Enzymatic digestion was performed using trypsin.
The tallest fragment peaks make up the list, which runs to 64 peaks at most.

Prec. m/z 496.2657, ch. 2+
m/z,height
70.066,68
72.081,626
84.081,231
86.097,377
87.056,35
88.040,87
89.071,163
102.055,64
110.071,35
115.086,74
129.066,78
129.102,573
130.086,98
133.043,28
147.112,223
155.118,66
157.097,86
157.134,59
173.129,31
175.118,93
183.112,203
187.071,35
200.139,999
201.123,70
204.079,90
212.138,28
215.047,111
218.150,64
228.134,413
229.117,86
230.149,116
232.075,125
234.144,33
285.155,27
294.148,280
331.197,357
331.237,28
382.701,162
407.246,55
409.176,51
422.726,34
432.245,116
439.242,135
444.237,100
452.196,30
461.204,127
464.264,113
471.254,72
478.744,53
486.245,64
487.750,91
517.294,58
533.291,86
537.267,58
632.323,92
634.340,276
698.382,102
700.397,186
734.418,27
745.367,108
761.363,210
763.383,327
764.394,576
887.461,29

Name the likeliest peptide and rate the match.
NLGGIKDM(ox)K
Posterior probability: 99%
Not ruled out: none

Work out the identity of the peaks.
147.112 y1 | 294.148 y2 | 409.176 y3 | 537.267 y4 | 764.394 y7 | 382.701 y7++ | 439.242 y8++ | 228.134 b2 | 285.155 b3 | 698.382 b7 | 129.102 y1-H2O | 130.086 y1-NH3 | 230.149 y2-CH4SO | 700.397 y7-CH4SO | 407.246 y8-CH4SO++ | 87.056 a1 | 200.139 a2 | 464.264 prec-CH4SO++ | 487.750 prec-NH3++ | 84.081 Imm-K-NH3 | 86.097 Imm-L/I | 88.040 Imm-D
Looks chimeric with: AGVETTTPSK, charge 2, m/z 495.76; its peaks: 129.066 b2 | 234.144 y2 | 331.197 y3 | 432.245 y4 | 533.291 y5 | 634.340 y6 | 763.383 y7